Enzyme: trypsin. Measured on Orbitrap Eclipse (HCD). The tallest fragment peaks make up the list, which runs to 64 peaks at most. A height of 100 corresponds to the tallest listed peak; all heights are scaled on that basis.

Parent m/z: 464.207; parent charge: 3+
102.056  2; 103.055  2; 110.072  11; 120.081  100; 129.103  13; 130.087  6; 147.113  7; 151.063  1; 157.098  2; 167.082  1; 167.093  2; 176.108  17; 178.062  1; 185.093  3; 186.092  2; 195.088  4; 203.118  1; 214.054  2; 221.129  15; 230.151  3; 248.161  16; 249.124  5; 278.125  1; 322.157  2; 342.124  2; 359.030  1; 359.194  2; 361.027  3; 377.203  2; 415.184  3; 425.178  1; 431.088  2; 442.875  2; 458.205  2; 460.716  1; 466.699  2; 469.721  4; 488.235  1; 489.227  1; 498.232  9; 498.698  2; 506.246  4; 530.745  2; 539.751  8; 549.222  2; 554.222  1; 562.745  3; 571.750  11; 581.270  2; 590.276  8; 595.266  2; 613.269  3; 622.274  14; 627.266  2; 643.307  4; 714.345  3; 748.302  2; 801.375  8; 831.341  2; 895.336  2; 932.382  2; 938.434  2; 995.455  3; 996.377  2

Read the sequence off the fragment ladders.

In neutral form, the 3+ precursor at m/z 464.207 has a mass of 1389.599 Da.

y ladder as read from the C-terminus, with water plus a proton (19.018) as the base:
y1 147.113: +128.095 = K
y2 248.161: +101.048 = T
y3 377.203: +129.042 = E
y4 506.246: +129.043 = E
y5 643.307: +137.061 = H
y6 714.345: +71.038 = A
y7 801.375: +87.030 = S
y8 938.434: +137.059 = H
y9 995.455: +57.021 = G
Step from the final y ion to the whole peptide (MH+): 395.15 = residues left unassigned

Together the steps give (395.15 Da)GHSAHEETK, with each open stretch written as its mass.

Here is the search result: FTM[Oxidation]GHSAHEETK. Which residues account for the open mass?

FTM[Oxidation] weighs 395.151, for the gap of 395.15.
The whole peptide comes to 1389.598 Da, against 1389.599 measured.

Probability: 0.99
Ion assignments: 102.056: E immonium; 110.072: H immonium; 120.081: F immonium; 129.103: y1-H2O; 130.087: y1-NH3; 147.113: y1; 167.093: int GH-CO; 195.088: int GH; 221.129: a2; 230.151: y2-H2O; 248.161: y2; 249.124: b2; 322.157: y5++; 342.124: int M[Oxidation]GH; 359.194: y3-H2O; 377.203: y3; 415.184: y11+++; 425.178: int SAHE; 442.875: parent-CH4SO+++; 458.205: parent-H2O+++; 460.716: y8-H2O++; 469.721: y8++; 488.235: y4-H2O; 498.232: y9++; 506.246: y4; 539.751: y10-CH4SO++; 562.745: y10-H2O++; 571.750: y10++; 590.276: y11-CH4SO++; 613.269: y11-H2O++; 622.274: y11++; 643.307: y5; 714.345: y6; 801.375: y7; 938.434: y8; 995.455: y9